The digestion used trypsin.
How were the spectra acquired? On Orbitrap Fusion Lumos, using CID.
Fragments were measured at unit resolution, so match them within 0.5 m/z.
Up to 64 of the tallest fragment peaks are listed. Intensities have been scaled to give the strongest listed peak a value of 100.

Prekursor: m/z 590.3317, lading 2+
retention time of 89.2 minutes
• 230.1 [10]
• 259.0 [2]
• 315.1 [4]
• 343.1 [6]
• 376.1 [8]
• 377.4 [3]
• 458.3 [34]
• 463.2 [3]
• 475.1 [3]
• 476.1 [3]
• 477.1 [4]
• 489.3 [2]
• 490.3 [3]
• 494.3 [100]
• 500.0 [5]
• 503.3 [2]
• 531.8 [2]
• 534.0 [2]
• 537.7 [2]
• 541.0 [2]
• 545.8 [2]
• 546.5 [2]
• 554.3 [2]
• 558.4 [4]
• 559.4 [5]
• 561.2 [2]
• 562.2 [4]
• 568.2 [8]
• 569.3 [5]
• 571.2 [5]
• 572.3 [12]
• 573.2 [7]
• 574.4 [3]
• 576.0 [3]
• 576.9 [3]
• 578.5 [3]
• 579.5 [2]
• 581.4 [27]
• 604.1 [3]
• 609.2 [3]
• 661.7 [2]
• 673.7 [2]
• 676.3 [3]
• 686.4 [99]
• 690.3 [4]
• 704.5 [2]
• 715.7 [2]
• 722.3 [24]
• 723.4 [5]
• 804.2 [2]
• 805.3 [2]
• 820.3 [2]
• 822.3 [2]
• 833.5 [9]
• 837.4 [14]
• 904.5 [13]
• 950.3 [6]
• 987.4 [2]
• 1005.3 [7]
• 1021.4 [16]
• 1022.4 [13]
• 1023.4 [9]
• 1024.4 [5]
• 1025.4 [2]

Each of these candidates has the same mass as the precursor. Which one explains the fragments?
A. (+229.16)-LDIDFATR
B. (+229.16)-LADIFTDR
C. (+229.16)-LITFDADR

A, namely (+229.16)-LDIDFATR. Count the b and y ions that match: 11 for A, 3 for B and 5 for C.

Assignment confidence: firm
Assigned peaks: 315.1 -> a1, 343.1 -> b1, 458.3 -> b2, 494.3 -> y4, 581.4 -> precursor-18(2+), 609.2 -> y5, 686.4 -> b4, 722.3 -> y6, 723.4 -> y6 iso1, 820.3 -> y7-17, 833.5 -> b5, 837.4 -> y7, 904.5 -> b6, 987.4 -> b7-18